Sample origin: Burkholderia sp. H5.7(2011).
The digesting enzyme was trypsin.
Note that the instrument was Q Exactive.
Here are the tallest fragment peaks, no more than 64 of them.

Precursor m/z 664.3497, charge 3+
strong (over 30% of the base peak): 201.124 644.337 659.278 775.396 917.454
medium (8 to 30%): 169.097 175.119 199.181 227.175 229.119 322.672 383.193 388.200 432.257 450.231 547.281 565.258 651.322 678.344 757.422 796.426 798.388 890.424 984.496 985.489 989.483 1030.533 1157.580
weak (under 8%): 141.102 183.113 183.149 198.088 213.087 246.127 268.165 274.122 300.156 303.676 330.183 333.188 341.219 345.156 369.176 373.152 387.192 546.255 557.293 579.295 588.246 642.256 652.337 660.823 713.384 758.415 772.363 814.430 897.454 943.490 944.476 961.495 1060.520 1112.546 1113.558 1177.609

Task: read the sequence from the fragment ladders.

Neutral mass 1990.027 Da (precursor m/z 664.3497, 3+).

y series (read from the C-terminus; start 19.018, water plus a proton):
y1 175.119: +156.101 = R
y3 333.188: +158.069 = a mass that would fit A + S, or G + T
y4 432.257: +99.069 = V
y5 547.281: +115.024 = D
y6 644.337: +97.056 = P
y7 757.422: +113.085 = L/I
y8 917.454: +160.032 = C(+57.02)
y9 1030.533: +113.079 = L/I
y10 1177.609: +147.076 = F
Last y ion to whole peptide (MH+): 813.43 = a gap, not read here

The b ions, taken from the N-terminus, build up from a proton (1.007):
b2 227.175: +226.168 = perhaps L/I + L/I
b3 341.219: +114.044 = N
b ion 713.384: +372.165 = perhaps W + W
b ion 814.430: +101.046 = T
b ion 961.495: +147.065 = F

These steps get as far as [gap 226.168]N[gap 372.165]TFLC(+57.02)LPDV[gap 158.069]R, leaving the gaps open. Any L could be I.

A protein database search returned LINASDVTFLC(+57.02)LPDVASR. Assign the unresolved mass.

226.168 Da is LI, whose residues add up to 226.168.
372.165 Da is ASDV, whose residues add up to 372.164.
158.069 Da is AS, whose residues add up to 158.069.
Calculated mass 1990.019 Da; observed 1990.027 Da.

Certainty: 0.99
Peaks accounted for:
* 175.119 = y1
* 183.113 = int(VT-H2O)
* 199.181 = a2
* 201.124 = int(VT)
* 213.087 = int(PD)
* 227.175 = b2
* 246.127 = int(LC(+57.02)-CO)
* 274.122 = int(LC(+57.02))
* 322.672 = y6 2+
* 333.188 = y3
* 341.219 = b3
* 383.193 = int(PDVA)
* 432.257 = y4
* 547.281 = y5
* 644.337 = y6
* 713.384 = b7
* 757.422 = y7
* 796.426 = b8-H2O
* 814.430 = b8
* 917.454 = y8
* 943.490 = b9-H2O
* 944.476 = b9-NH3
* 961.495 = b9
* 1030.533 = y9
* 1177.609 = y10
Probably mixed in: DIASLGIYPAVDPLDSTSR [z=3] - b2 229.119, b3 300.156, y4 450.231, b6 557.293, y5 565.258, y6 678.344, y7 775.396, y8 890.424, y11 1157.580